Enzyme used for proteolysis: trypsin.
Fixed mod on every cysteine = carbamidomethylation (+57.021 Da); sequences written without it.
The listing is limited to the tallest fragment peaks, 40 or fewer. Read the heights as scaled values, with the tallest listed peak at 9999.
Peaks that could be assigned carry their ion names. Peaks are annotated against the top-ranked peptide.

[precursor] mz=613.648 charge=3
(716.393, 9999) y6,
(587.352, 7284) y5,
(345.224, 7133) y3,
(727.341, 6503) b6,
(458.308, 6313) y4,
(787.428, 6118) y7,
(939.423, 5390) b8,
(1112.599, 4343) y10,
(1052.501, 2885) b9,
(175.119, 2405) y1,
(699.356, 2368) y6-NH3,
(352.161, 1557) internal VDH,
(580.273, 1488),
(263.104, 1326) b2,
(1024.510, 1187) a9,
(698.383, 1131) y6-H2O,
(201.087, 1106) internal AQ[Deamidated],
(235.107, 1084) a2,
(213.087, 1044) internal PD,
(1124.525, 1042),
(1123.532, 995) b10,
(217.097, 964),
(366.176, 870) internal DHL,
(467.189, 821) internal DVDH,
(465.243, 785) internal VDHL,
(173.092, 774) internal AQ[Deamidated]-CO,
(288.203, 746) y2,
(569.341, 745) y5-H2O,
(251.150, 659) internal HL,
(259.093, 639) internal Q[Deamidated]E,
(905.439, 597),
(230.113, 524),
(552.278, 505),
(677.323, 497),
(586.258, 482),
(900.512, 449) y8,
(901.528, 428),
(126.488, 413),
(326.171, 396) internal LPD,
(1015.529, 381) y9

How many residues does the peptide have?
16 residues.

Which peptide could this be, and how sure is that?
FDVDHLPDLAQ[Deamidated]ELGIR - 99%